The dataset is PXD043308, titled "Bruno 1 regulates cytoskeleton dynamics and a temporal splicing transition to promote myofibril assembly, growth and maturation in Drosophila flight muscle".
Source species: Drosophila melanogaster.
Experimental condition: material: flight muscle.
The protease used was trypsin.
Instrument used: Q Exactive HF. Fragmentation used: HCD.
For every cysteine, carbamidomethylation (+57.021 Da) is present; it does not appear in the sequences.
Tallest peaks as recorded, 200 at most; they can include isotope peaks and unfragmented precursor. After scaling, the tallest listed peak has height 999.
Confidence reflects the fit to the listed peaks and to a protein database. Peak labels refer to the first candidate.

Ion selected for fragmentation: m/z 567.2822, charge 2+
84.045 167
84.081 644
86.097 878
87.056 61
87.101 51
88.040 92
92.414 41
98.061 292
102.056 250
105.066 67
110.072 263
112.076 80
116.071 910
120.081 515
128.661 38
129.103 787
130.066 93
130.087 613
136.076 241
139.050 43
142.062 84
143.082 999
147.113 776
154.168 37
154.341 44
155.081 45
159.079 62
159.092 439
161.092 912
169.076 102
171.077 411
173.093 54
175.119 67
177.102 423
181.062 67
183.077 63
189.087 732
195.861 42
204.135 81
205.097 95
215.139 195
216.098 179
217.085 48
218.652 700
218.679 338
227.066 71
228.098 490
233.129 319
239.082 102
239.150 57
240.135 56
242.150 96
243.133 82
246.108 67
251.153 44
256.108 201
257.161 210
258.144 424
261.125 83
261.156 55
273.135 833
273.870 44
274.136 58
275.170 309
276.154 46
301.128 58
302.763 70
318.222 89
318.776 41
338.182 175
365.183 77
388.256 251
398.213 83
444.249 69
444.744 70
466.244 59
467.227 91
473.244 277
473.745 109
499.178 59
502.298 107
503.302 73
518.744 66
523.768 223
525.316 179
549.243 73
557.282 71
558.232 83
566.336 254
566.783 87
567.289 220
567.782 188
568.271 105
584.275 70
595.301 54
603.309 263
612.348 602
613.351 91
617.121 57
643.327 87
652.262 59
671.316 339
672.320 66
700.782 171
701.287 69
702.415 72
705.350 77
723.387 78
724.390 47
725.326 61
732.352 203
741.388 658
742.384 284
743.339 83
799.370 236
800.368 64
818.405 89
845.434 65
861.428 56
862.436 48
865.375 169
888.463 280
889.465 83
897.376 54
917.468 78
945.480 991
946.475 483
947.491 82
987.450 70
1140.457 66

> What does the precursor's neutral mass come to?
The expression (m/z − 1.00728) × 2 evaluates to 1132.550 Da.

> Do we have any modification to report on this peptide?
No reportable modification.

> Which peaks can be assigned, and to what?
147.113 (y1 +K), 275.170 (y2 +Q), 388.256 (y3 +L), 525.316 (y4 +H), 612.348 (y5 +S), 741.388 (y6 +E), 888.463 (y7 +F), 945.480 (y8 +G), 473.244 (y8²⁺), 523.768 (y9²⁺ +T), 189.087 (b2 +ST), 246.108 (b3 +G), 987.450 (b9), 129.103 (y1-H2O), 130.087 (y1-NH3), 257.161 (y2-H2O), 258.144 (y2-NH3), 171.077 (b2-H2O), 228.098 (b3-H2O), 161.092 (a2), 177.102 (int(GF-CO)), 205.097 (int(GF)), 242.150 (int(LQ)), 251.153 (int(HL)), 338.182 (int(SHL)), 466.244 (int(SHLQ)), 467.227 (int(ESHL)), 84.045 (immonium E-H2O), 84.081 (immonium K-NH3), 86.097 (immonium L/I), 102.056 (immonium E), 110.072 (immonium H), 120.081 (immonium F), 87.101 (immonium L/I M+1), 473.745 (y8²⁺ M+1), 613.351 (y5 M+1), 889.465 (y7 M+1), 946.475 (y8 M+1)

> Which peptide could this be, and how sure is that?
STGFESHLQK
How sure: 0.99

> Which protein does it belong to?
IP04554p (Q4QPU9), residues 32 to 41; the same sequence is also encoded elsewhere (other genes: 1).

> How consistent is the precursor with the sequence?
Calc. m/z 567.2829, error -1.3 ppm.

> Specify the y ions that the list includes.
y1, y2, y3, y4, y5, y6, y7, y8 and y9.